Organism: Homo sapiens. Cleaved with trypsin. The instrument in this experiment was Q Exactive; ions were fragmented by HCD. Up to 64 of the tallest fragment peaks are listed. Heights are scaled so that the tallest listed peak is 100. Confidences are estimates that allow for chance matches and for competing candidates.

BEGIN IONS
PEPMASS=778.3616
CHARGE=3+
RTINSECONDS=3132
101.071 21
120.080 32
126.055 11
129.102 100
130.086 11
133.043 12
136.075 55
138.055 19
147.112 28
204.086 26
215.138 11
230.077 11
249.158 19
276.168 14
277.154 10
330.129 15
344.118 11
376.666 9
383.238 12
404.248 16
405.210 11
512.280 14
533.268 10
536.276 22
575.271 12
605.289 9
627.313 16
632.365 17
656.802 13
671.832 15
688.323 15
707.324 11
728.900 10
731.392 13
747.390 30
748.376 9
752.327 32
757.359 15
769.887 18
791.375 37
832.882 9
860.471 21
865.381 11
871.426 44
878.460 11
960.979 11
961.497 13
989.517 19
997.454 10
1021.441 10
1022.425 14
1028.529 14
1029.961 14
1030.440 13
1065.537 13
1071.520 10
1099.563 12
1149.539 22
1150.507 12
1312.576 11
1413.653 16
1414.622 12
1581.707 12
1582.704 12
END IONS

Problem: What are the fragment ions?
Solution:
| m/z | ion |
|---|---|
| 120.080 | immonium F |
| 129.102 | y1-H2O+ |
| 130.086 | y1-NH3+ |
| 133.043 | immonium C(cam) |
| 136.075 | immonium Y |
| 147.112 | y1+ |
| 276.168 | b2+ |
| 330.129 | DDV internal |
| 376.666 | b6++ |
| 404.248 | y3+ |
| 575.271 | y9++ |
| 605.289 | b5+ |
| 632.365 | y5+ |
| 656.802 | y10++ |
| 688.323 | b6-CH4SO+ |
| 707.324 | y11++ |
| 747.390 | y6+ |
| 752.327 | b6+ |
| 791.375 | y13++ |
| 860.471 | y7+ |
| 989.517 | y8+ |
| 1021.441 | b9+ |
| 1149.539 | y9+ |
| 1312.576 | y10+ |
| 1413.653 | y11+ |
| 1581.707 | y13+ |
| 1582.704 | y13+ iso1 |

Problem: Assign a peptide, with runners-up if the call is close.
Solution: FKDDVM[+15.9949]PATYC[+57.0215]EIDLDKEK - almost certain

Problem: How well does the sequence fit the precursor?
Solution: The calculated m/z is 778.3607, so the error is +1.1 ppm.

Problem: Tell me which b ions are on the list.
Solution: b2, b5, b6 and b9.

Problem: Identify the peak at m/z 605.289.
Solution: Ion b5+ is the peak at m/z 605.289: the first 5 residues (FKDDV), charge 1+.